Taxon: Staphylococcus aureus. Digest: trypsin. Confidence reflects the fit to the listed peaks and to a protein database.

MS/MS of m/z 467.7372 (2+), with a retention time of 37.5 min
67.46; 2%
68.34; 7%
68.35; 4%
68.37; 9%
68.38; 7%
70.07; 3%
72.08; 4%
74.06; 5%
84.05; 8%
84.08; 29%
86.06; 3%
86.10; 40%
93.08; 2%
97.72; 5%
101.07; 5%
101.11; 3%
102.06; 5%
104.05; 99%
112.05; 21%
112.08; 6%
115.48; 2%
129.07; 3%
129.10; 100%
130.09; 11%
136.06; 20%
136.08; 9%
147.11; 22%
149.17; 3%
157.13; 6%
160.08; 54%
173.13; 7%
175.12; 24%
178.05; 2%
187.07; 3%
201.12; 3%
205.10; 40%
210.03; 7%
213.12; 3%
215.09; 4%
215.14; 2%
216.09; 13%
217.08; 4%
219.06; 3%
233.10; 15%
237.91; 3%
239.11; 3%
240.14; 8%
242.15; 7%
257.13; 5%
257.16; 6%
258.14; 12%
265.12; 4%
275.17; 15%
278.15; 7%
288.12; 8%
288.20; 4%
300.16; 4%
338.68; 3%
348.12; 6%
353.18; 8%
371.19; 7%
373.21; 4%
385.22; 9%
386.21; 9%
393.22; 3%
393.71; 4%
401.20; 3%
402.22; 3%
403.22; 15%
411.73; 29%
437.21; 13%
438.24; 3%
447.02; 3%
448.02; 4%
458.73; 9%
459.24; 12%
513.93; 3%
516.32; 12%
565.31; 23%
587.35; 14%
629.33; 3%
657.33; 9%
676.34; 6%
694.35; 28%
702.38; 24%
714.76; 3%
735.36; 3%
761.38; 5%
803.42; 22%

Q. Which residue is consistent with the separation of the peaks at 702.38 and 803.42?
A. Observed 101.04, residue mass 101.05, matched to threonine (T).

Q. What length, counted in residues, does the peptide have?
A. 8 residues.

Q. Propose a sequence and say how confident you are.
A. MTDALQQK (confident)

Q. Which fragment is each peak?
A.
* 74.06 = immonium T
* 84.05 = immonium Q-NH3
* 84.08 = immonium K-NH3
* 86.10 = immonium L/I
* 101.07 = immonium Q
* 101.11 = immonium K
* 104.05 = immonium M
* 129.10 = y(1)-H2O
* 130.09 = y(1)-NH3
* 147.11 = y(1)
* 205.10 = a(2)
* 215.09 = b(2)-H2O
* 233.10 = b(2)
* 257.16 = y(2)-H2O
* 258.14 = y(2)-NH3
* 275.17 = y(2)
* 288.12 = internal-TDA
* 300.16 = internal-DAL
* 348.12 = b(3)
* 385.22 = y(3)-H2O
* 386.21 = y(3)-NH3
* 393.22 = y(7)-H2O²⁺
* 401.20 = internal-TDAL
* 402.22 = y(7)²⁺
* 458.73 = prec-H2O²⁺
* 516.32 = y(4)
* 587.35 = y(5)
* 702.38 = y(6)
* 803.42 = y(7)

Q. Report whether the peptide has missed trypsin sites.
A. Missed sites: 0.

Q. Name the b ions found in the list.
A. b2 and b3.

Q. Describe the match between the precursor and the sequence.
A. The m/z should be 467.7368 in theory, so the error is +0.9 ppm.

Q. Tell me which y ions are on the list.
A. y1, y2, y4, y5, y6 and y7.